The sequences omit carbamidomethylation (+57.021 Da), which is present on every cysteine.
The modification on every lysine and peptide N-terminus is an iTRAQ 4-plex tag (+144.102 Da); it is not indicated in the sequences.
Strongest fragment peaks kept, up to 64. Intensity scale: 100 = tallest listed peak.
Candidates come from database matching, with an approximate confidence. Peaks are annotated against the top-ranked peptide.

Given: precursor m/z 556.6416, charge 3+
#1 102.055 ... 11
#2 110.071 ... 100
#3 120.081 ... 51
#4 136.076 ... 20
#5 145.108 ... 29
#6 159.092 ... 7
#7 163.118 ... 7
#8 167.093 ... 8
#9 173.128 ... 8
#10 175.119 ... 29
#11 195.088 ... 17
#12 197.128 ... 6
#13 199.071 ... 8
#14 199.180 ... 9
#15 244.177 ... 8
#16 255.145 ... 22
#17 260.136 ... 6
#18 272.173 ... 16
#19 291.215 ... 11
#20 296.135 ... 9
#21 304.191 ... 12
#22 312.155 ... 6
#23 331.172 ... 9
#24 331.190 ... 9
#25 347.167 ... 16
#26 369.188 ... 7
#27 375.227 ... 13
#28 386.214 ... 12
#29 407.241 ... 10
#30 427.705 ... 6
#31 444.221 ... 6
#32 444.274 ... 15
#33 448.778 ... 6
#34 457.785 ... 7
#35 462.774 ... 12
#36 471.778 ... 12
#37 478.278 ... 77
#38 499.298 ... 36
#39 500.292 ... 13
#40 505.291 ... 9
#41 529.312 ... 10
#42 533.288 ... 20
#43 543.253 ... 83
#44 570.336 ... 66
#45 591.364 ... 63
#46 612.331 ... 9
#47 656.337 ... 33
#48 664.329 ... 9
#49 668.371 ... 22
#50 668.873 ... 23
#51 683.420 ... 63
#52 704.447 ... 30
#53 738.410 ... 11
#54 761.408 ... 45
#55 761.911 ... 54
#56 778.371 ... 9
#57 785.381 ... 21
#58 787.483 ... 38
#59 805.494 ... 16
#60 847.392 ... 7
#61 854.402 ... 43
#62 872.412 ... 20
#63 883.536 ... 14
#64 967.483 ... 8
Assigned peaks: y1 175.12, y2 272.17, y3 386.21, y4 499.30, y5 570.34, y6 683.42, y8 883.54, b1 260.14, b2 331.17, b4 543.25, b5 656.34, b6 785.38, b7 872.41, y2-NH3 255.15, y3-NH3 369.19, y11-NH3 2+ 612.33, b7-H2O 854.40, b8-H2O 967.48, E immonium 102.06, intact tag 145.11
Candidate sequences:
1. DAPDIESILALNPR (99%)
Mods: only the fixed ones; Molecular formula: C70[13C]3H122N19[15N]O24; Error: +1.1 ppm; Explained intensity: 39%; Cleavages seen: 12 of 13; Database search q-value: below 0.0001; Taxon: Mus musculus; Order taken from the database: P3-D4

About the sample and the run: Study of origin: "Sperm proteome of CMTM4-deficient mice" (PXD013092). The sample was taken from Mus musculus. Recorded for this sample: material: sperm; itraq mix: Cmtm4 knockout and wild type. Enzymatic digestion was performed using trypsin. What were the spectra measured on? Q Exactive.